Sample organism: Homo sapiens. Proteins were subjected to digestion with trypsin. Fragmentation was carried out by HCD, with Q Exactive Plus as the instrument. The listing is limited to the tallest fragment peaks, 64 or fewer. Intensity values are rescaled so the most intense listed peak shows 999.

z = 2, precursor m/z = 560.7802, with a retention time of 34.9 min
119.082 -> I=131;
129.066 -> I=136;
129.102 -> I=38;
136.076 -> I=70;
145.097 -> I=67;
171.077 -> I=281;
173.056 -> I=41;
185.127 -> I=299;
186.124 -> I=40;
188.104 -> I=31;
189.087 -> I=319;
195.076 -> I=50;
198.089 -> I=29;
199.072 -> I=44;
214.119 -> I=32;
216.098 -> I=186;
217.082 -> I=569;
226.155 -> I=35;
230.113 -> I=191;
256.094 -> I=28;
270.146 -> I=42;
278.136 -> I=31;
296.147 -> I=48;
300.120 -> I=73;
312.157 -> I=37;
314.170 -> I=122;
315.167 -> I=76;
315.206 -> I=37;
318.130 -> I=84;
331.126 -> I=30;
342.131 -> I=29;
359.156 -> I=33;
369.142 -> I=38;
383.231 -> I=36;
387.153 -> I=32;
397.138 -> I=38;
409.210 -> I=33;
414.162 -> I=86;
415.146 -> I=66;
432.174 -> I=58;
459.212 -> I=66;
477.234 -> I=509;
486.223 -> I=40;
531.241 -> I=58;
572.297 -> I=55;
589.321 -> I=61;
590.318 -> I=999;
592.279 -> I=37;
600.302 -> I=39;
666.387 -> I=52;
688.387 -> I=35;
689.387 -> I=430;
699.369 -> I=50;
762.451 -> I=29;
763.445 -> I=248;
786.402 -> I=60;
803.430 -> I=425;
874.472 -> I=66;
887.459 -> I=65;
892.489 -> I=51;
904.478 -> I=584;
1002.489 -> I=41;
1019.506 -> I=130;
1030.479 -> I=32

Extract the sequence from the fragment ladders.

At charge 2+, a precursor m/z of 560.7802 gives a neutral mass of 1119.546 Da.

Series: y; read from: C-terminus; start: water plus a proton (19.018):
y1 185.127: +166.109 = R(+10.01)
y2 314.170: +129.043 = E
y3 477.234: +163.064 = Y
y4 590.318: +113.084 = L/I
y5 689.387: +99.069 = V
y6 803.430: +114.043 = N
y7 904.478: +101.048 = T
y8 1019.506: +115.028 = D
What remains between the final y ion and the whole peptide (MH+)? 101.05 = T

Beginning at a proton (1.007), read the b ions from the N-terminus:
b2 217.082: +216.075 = a gap consistent with C + L/I, or D + T, or E + S
b3 318.130: +101.048 = T
b4 432.174: +114.044 = N
b5 531.241: +99.067 = V

Sequence matched: TDTNVLYER[+10.0083] (theoretical mass 1119.544 Da). The mass differences alone cannot distinguish L from I.

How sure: firm
Fragment assignments: 136.076: immonium Y, 185.127: y1, 186.124: internal-NV-CO, 188.104: internal-TN-CO, 189.087: a2, 198.089: internal-TN-H2O, 199.072: b2-H2O, 214.119: internal-NV, 216.098: internal-TN, 217.082: b2, 300.120: b3-H2O, 314.170: y2, 315.167: internal-TNV, 318.130: b3, 331.126: internal-DTN, 414.162: b4-H2O, 415.146: b4-NH3, 432.174: b4, 477.234: y3, 531.241: b5, 590.318: y4, 689.387: y5, 786.402: y6-NH3, 803.430: y6, 887.459: y7-NH3, 904.478: y7, 1019.506: y8